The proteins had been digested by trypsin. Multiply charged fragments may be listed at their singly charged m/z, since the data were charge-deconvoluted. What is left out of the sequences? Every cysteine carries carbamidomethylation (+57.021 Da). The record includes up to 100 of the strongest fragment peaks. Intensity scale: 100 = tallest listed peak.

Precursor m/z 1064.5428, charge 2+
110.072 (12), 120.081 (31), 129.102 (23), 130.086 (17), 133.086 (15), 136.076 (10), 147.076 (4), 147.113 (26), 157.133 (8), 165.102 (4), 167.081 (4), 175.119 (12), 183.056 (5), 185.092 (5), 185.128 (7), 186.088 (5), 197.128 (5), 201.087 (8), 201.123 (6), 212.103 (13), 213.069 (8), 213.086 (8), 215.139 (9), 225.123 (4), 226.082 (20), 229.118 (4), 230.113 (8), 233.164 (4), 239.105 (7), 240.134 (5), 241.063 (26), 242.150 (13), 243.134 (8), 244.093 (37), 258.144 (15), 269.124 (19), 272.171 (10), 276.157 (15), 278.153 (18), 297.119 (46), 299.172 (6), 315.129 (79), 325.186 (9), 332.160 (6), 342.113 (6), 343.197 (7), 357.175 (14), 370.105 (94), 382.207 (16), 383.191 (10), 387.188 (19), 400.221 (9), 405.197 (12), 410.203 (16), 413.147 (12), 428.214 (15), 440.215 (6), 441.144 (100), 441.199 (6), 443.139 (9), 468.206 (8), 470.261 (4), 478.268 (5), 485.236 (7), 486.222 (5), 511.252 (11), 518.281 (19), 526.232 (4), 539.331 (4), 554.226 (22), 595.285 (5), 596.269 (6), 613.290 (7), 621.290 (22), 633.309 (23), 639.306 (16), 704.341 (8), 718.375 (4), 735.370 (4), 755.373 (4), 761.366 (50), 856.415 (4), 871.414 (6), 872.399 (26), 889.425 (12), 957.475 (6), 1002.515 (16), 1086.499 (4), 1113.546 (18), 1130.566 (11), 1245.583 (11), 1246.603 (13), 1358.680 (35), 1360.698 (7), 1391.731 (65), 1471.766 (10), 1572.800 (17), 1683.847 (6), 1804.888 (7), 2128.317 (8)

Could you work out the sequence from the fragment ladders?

The precursor at m/z 1064.5428 with charge 2+ has a neutral mass of 2127.071 Da.

y ladder, read from the C-terminal end, beginning with water plus a proton (19.018):
y1 147.113: +128.095 = K
y2 276.157: +129.044 = E
y3 405.197: +129.040 = E
y4 518.281: +113.084 = L/I
y5 633.309: +115.028 = D
y6 704.341: +71.032 = A
y7 761.366: +57.025 = G
y8 889.425: +128.059 = Q
y9 1002.515: +113.090 = L/I
y10 1130.566: +128.051 = Q
y11 1245.583: +115.017 = D
y12 1358.680: +113.097 = L/I
y13 1471.766: +113.086 = L/I
y14 1572.800: +101.034 = T
From the last y ion to the whole peptide (MH+): 555.28 = unidentified residues

Beginning at a proton (1.007), read the b ions from the N-terminus:
b2 244.093: +243.086 = possibly D + Q, or E + N, or G + W
b3 315.129: +71.036 = A
b4 428.214: +113.085 = L/I

From b 428.214, y 1572.800 and the neutral mass: 128.07 = Q

Result: [243.086 Da]ALQTLLDQLQGADLEEK, incomplete where a mass is shown. Mass does not tell L from I, so L stands for either.

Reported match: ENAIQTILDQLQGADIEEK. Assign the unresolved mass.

243.086 = EN (calculated 243.086)
The whole peptide comes to 2127.070 Da, against 2127.071 measured.

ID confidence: 99%
Interpreted peaks: 129.102 is y1-H2O, 130.086 is y1-NH3, 147.113 is y1, 157.133 is int. AI-CO, 185.128 is int. AI, 186.088 is int. NA, 197.128 is int. TI-H2O, 201.123 is int. LD-CO, 212.103 is int. QT-H2O, 215.139 is int. TI, 225.123 is int. IE-H2O, 226.082 is b2-H2O, 229.118 is int. LD, 230.113 is int. QT, 242.150 is int. IQ, 243.134 is int. IE, 244.093 is b2, 258.144 is y2-H2O, 276.157 is y2, 297.119 is b3-H2O, 299.172 is int. NAI, 315.129 is b3, 325.186 is int. IQT-H2O, 343.197 is int. IQT, 357.175 is int. LDQ, 387.188 is y3-H2O, 400.221 is a4, 405.197 is y3, 410.203 is b4-H2O, 428.214 is b4, 470.261 is int. ILDQ, 485.236 is int. DQLQ, 518.281 is y4, 633.309 is y5, 639.306 is b6-H2O, 704.341 is y6, 761.366 is y7, 871.414 is y8-H2O, 872.399 is y8-NH3, 889.425 is y8, 1002.515 is y9, 1113.546 is y10-NH3, 1130.566 is y10, 1245.583 is y11, 1246.603 is y11 M+1, 1358.680 is y12, 1471.766 is y13, 1572.800 is y14, 1683.847 is y15-NH3